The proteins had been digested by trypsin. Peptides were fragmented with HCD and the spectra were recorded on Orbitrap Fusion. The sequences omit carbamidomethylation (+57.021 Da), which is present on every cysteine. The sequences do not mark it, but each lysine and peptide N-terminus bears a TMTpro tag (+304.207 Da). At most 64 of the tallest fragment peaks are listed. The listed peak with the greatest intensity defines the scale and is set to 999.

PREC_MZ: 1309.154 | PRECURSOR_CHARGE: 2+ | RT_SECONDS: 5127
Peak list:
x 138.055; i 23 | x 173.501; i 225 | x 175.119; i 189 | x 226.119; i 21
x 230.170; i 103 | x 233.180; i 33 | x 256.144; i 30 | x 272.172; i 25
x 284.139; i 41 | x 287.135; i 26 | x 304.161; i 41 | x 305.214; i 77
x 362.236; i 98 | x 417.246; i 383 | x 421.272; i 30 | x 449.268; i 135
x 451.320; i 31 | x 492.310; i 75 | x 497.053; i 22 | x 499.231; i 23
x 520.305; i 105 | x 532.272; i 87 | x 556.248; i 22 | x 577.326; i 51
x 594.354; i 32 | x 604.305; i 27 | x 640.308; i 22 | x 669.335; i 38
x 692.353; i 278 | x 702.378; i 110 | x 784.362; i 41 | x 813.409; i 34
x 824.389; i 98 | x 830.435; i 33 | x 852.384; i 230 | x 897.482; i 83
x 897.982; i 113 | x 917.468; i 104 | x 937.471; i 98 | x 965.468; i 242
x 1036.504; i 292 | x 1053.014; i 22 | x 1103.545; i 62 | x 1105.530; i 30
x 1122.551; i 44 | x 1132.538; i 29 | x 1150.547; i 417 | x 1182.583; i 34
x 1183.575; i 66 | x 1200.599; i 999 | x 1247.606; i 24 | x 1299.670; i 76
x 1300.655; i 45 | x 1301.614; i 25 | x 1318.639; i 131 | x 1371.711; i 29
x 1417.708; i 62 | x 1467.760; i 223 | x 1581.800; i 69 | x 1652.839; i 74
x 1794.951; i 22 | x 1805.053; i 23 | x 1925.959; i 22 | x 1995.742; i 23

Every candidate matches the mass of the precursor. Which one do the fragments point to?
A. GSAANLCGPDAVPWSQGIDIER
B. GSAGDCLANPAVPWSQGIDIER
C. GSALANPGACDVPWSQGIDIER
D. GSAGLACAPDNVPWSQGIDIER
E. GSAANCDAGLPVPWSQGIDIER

Selected: B, GSAGDCLANPAVPWSQGIDIER. b and y ions with a match: 16 for A, 26 for B, 15 for C, 17 for D and 15 for E.

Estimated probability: 99%
Marked peaks:
mz,ion
1200.599,y10
1150.547,b9
417.246,y3
1036.504,b8
692.353,b5
965.468,b7
852.384,b6
1467.760,y13
175.119,y1
449.268,b2
1318.639,b11
702.378,y6
520.305,b3
917.468,y8
824.389,a6
362.236,b1
937.471,a7
532.272,y4
305.214,whole tag
1299.670,y11
492.310,a3
1652.839,y15
1581.800,y14
1183.575,y10-17
1103.545,y9
1417.708,b12
577.326,b4
1122.551,a9
304.161,y2
284.139,int PW
669.335,int PWSQGI
813.409,y7-17
1182.583,y10-18
830.435,y7
421.272,a2
256.144,int PW-28
1132.538,b9-18
287.135,y2-17
1301.614,b11-17
1247.606,b10
499.231,int PWSQ
556.248,int PWSQG
1925.959,y17